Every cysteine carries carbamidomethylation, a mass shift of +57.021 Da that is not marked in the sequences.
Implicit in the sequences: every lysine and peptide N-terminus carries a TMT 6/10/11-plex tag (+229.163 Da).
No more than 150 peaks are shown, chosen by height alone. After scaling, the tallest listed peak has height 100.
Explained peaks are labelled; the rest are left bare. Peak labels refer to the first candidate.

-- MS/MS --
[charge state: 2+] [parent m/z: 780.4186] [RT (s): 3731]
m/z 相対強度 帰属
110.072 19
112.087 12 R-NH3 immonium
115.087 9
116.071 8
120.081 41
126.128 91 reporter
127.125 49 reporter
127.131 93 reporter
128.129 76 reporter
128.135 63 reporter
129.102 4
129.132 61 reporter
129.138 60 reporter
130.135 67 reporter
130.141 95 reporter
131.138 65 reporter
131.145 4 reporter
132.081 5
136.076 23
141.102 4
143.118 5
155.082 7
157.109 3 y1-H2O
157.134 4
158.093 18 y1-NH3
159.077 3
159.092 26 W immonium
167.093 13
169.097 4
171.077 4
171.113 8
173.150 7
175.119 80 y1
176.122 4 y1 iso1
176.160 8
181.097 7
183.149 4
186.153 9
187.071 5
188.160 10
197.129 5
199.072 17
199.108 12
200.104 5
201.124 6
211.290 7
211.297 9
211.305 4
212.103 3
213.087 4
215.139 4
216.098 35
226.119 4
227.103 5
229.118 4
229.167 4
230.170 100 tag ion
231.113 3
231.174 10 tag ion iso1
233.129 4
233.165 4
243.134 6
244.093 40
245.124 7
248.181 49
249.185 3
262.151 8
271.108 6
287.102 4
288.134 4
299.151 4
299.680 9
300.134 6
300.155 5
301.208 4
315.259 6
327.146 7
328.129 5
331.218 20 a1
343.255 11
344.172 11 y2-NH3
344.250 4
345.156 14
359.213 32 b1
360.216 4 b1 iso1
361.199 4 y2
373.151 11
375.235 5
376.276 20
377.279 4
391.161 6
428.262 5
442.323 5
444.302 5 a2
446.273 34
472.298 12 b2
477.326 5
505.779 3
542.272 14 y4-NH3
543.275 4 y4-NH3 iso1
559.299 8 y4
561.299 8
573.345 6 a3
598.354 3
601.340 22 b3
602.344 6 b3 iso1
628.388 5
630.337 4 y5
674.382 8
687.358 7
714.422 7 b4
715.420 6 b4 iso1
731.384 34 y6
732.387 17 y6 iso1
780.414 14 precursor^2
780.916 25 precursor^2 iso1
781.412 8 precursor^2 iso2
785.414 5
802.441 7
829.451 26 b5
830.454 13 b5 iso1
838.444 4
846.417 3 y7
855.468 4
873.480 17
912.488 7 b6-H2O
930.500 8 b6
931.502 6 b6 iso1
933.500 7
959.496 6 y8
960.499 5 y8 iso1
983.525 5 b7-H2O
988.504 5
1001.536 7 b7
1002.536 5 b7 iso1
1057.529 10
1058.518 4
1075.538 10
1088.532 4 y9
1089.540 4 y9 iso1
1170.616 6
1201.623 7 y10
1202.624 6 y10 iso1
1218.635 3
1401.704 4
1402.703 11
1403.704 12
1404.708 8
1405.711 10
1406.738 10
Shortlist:
1) ELELDTAPTWR, 0.99
Precursor error: +2.1 ppm
Matched intensity: 62%
Neutral mass: 1558.823 Da

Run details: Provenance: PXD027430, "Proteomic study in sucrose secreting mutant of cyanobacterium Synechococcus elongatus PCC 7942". The biological source of the sample is Synechococcus elongatus PCC 7942 = FACHB-805. Sample conditions: strain: PCC 7942. Protease: trypsin. Spectra were acquired on Q Exactive HF.